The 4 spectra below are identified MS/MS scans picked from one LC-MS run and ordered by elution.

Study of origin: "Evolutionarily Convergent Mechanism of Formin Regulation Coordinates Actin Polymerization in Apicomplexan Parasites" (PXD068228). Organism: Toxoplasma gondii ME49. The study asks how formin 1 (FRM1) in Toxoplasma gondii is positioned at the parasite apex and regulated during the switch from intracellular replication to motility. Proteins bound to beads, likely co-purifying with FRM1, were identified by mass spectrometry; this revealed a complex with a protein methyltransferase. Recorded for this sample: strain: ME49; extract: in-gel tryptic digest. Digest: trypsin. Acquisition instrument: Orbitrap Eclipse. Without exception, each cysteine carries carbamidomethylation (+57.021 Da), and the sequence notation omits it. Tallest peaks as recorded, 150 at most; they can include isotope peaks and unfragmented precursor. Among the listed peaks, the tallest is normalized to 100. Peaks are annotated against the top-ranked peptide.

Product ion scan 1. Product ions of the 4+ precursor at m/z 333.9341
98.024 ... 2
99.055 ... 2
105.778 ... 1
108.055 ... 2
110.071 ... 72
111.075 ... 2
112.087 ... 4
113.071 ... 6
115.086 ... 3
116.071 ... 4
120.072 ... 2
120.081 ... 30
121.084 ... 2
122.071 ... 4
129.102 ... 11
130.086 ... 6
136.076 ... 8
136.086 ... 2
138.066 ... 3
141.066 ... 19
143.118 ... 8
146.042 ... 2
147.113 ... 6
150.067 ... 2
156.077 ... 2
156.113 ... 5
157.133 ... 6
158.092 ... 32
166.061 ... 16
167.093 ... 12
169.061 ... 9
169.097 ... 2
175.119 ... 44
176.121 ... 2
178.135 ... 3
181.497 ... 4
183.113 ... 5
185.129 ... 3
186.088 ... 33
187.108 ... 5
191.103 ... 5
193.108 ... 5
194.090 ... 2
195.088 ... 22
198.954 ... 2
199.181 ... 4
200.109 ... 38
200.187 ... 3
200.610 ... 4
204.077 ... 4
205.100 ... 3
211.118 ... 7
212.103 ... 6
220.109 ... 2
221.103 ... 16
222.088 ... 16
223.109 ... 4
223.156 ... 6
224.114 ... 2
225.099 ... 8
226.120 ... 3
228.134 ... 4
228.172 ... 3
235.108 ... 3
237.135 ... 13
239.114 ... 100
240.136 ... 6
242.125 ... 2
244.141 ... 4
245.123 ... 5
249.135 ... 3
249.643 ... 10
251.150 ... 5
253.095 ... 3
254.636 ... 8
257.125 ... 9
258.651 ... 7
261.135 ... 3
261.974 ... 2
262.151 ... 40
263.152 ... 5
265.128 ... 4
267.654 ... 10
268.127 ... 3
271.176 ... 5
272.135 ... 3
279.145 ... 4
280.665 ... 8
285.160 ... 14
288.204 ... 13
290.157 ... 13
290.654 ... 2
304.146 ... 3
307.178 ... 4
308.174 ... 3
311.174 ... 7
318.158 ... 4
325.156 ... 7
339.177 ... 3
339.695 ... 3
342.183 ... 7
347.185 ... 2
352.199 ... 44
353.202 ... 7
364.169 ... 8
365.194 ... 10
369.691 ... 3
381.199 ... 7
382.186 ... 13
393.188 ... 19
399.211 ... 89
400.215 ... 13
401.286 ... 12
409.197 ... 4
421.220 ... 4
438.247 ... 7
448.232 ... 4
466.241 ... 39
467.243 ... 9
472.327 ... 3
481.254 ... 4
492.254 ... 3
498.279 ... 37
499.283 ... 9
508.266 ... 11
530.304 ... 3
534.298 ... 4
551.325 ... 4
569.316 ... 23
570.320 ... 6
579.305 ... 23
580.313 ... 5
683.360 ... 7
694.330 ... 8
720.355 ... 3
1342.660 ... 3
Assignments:
y1+ +R	175.119
y2+ +S	262.151
y3+ +H	399.211
y3++	200.109
y4+ +V	498.279
y4++	249.643
y5+ +A	569.316
y5++	285.160
y6+ +N	683.360
y6++	342.183
b2+ +TH	239.114
b3+ +I	352.199
b4+ +N	466.241
y1-NH3+	158.092
y2-H2O+	244.141
y2-NH3+	245.123
y3-H2O+	381.199
y3-NH3+	382.186
y3-H2O++	191.103
y4-NH3+	481.254
b2-H2O+	221.103
b4-H2O+	448.232
a2+	211.118
a4+	438.247
int(LA-CO)	157.133
int(LA)	185.129
int(AN)	186.088
int(HI-CO)	223.156
int(HS)	225.099
int(IN)	228.134
int(VH)	237.135
int(HI)	251.150
int(ANA)	257.125
int(AVH)	308.174
int(HIN)	365.194
H immonium	110.071
R-NH3 immonium	112.087
H immonium isotope	111.075
y1+ isotope	176.121
y3++ isotope	200.610
y2+ isotope	263.152
b3+ isotope	353.202
y3+ isotope	400.215
b4+ isotope	467.243
y4+ isotope	499.283
y5+ isotope	570.320
Top hit: THINLANAVHSR (confident)
PTMs: none | Chemical formula: C56H93N21O17 | Share of listed intensity explained: 61% | Backbone bonds with an ion: 9 of 11 | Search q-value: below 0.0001 | Precursor neutral mass: 1331.707 Da | Order not shown by the fragments: T1-H2, L5-A6

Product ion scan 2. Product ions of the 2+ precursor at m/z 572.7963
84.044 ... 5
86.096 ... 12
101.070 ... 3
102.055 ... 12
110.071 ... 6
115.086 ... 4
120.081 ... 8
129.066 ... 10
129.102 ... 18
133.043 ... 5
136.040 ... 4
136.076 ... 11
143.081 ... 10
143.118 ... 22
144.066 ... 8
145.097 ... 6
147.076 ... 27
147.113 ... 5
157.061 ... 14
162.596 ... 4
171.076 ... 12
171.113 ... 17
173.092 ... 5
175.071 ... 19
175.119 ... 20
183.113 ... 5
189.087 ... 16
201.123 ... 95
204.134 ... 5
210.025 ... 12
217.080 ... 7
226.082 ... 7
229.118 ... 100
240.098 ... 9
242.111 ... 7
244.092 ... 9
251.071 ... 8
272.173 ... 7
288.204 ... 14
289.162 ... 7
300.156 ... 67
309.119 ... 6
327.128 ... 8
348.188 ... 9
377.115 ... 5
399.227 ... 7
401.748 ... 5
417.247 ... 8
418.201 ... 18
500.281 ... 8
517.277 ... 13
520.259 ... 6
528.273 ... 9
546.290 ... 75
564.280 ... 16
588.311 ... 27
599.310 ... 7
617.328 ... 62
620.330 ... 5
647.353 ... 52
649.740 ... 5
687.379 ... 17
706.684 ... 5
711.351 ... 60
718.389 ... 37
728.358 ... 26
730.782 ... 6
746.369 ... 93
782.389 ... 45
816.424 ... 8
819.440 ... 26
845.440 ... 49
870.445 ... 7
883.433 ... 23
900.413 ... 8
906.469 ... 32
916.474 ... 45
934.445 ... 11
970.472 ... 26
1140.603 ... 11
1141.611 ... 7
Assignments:
y1+ +K	147.113
y2+ +G	204.134
y4+ +GS	348.188
y6+ +PT	546.290
y7+ +A	617.328
y8+ +E	746.369
y9+ +V	845.440
y10+ +A	916.474
b2+ +DL	229.118
b3+ +A	300.156
b4+ +V	399.227
b5+ +E	528.273
b6+ +A	599.310
y1-H2O+	129.102
y8-H2O+	728.358
a2+	201.123
parent-NH3++	564.280
int(AV-CO)	143.118
int(AV)	171.113
E-H2O immonium	84.044
L/I immonium	86.096
E immonium	102.055
Top hit: DLAVEAPTGSGK (confident)
PTMs: none | Chemical formula: C48H81N13O19 | Share of listed intensity explained: 49% | Backbone bonds with an ion: 8 of 11 | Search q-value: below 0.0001 | Precursor neutral mass: 1143.578 Da | Order not shown by the fragments: D1-L2, P7-T8, G9-S10
Probable second peptide in the scan: DTCAKPQVEVAVEGGR, charge 3, m/z 572.62; its peaks: y1+ 175.119, y3+ 289.162, b3+ 377.115, y5+ 517.277, y6+ 588.311, y7+ 687.379, y8+ 816.424, y11+ 1140.603

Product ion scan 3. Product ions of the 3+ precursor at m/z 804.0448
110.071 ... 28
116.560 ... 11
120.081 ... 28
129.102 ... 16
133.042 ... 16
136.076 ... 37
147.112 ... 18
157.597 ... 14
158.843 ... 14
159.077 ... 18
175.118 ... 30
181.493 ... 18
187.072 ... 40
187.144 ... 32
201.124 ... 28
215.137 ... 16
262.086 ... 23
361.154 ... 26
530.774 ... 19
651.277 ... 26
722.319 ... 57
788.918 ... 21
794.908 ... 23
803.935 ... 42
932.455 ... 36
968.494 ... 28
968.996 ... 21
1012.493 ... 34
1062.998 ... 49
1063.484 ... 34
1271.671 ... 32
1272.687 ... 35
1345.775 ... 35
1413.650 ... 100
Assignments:
y1+ +K	147.112
y6+	651.277
y7+ +A	722.319
y13+	1413.650
y17++	932.455
y19++ +TC	1062.998
b2+ +GE	187.072
y1-H2O+	129.102
a2+	159.077
int(VT)	201.124
int(TC)	262.086
int(VTC)	361.154
H immonium	110.071
F immonium	120.081
C(cam) immonium	133.042
Y immonium	136.076
Top hit: GEVTCLSLHPLGNYFASCAADK (probable)
PTMs: only the fixed ones | Chemical formula: C104H160N28O34S2 | Share of listed intensity explained: 54% | Backbone bonds with an ion: 7 of 21 | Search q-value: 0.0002 | Precursor neutral mass: 2409.113 Da | Order not shown by the fragments: G1-E2, T4-C5, L6-H9, P10-F15, S17-D21

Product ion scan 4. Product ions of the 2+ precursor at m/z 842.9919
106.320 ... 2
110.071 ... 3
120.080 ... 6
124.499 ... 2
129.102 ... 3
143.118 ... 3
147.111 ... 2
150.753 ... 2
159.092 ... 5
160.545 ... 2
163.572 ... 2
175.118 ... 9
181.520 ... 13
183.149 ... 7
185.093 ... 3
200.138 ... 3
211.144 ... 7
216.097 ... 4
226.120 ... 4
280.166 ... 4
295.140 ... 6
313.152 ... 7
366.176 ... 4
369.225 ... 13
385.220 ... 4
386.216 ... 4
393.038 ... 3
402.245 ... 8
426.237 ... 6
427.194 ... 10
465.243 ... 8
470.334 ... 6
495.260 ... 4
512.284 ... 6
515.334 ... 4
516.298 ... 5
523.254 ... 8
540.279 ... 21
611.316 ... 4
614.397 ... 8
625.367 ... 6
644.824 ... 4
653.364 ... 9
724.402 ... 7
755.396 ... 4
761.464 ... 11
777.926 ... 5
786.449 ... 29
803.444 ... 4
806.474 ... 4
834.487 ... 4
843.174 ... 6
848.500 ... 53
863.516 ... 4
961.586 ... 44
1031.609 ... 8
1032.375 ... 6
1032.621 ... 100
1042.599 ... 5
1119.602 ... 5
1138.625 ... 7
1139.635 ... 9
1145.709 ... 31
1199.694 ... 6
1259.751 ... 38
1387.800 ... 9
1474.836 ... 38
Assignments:
y1+ +R	175.118
y4+ +GGI	402.245
y5+ +L	515.334
y6+ +V	614.397
y7+ +F	761.464
y8+ +S	848.500
y9+ +I	961.586
y10+ +A	1032.621
y11+ +I	1145.709
y12+ +N	1259.751
y13+ +Q	1387.800
y14+ +S	1474.836
y15++ +P	786.449
b2+ +IP	211.144
b4+ +SQ	426.237
b5+ +N	540.279
b6+ +I	653.364
b7+ +A	724.402
y4-NH3+	385.220
y15-NH3++	777.926
b3-H2O+	280.166
b5-NH3+	523.254
a2+	183.149
a5+	512.284
a6+	625.367
parent-NH3++	834.487
int(PS)	185.093
int(SQ)	216.097
int(PSQ-H2O)	295.140
int(PSQ)	313.152
int(PSQN)	427.194
int(PSQNIA)	611.316
F immonium	120.080
Top hit: IPSQNIAISFVLGGIR (confident)
PTMs: none | Chemical formula: C77H129N21O21 | Share of listed intensity explained: 76% | Backbone bonds with an ion: 13 of 15 | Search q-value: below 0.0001 | Precursor neutral mass: 1683.969 Da | Order not shown by the fragments: G13-I15